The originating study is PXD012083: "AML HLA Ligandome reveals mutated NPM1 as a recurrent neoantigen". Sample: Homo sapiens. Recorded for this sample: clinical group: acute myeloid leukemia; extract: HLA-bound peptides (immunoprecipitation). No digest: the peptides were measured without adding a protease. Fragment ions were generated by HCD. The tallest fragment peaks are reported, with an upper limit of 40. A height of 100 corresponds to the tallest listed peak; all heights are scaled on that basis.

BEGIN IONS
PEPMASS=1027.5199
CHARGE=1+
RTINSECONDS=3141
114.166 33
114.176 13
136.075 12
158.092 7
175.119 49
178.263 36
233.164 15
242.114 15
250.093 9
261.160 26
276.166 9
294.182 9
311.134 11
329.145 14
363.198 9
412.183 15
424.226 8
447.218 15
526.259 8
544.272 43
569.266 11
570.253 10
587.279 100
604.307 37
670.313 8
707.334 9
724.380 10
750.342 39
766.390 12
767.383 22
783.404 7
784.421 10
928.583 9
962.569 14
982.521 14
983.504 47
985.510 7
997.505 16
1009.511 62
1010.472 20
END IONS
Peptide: FLYPGSSTR
Reliability: secure
Alternative assignments: nothing close
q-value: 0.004
Measured neutral mass: 1026.513 Da
Order taken from the database: F1-L2, P4-S6
Ions assigned: 175.119 [y1]; 276.166 [y2]; 363.198 [y3]; 604.307 [y6]; 767.383 [y7]; 261.160 [b2]; 424.226 [b3]; 587.279 [y6-NH3]; 750.342 [y7-NH3]; 233.164 [a2]; 1009.511 [p-H2O]; 242.114 [int(PGS)]; 329.145 [int(PGSS)]; 136.075 [imm. Y]